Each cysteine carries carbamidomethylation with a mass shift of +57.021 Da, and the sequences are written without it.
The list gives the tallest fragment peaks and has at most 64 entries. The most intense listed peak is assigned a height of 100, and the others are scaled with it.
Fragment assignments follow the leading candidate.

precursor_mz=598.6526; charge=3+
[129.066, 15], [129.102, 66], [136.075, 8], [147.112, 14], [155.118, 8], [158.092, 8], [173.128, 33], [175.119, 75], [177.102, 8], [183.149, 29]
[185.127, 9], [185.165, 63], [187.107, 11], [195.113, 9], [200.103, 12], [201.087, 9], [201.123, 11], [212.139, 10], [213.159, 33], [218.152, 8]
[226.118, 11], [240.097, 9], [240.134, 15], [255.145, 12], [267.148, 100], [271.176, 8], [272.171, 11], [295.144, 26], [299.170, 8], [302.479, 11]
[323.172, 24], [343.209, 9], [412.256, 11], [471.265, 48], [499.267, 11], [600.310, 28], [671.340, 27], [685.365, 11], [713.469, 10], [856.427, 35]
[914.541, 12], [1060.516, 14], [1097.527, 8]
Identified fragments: 175.119 is y1 +R | 272.171 is y2 +P | 343.209 is y3 +A | 471.265 is y5 +GA | 600.310 is y6 +E | 671.340 is y7 +A | 856.427 is y10 +GGA | 1060.516 is y12 +GF | 213.159 is b2 +VI | 412.256 is b5 +AGA | 158.092 is y1-NH3 | 255.145 is y2-NH3 | 185.165 is a2 | 129.066 is internal AG | 185.127 is internal IA | 195.113 is internal PP | 200.103 is internal AGA | 201.087 is internal AE | 226.118 is internal PQ | 240.134 is internal AAP | 323.172 is internal PPQ
Call: VIAGAPPQGFGGAAEGAAPR
Estimated probability: 0.90
Other possibilities: n/a
Elemental formula: C79H124N24O24
Theoretical neutral mass: 1792.9220 Da
Precursor error: +7.8 ppm
Order not shown by the fragments: V1-I2, A3-A5, P6-Q8, G9-F10, G11-A13, G16-A17

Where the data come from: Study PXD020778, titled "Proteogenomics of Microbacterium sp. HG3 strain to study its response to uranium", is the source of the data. Sampled organism(s): Microbacterium sp. Sample conditions: strain: HG3. The peptides come from proteins digested with trypsin. Instrument used: Q Exactive HF.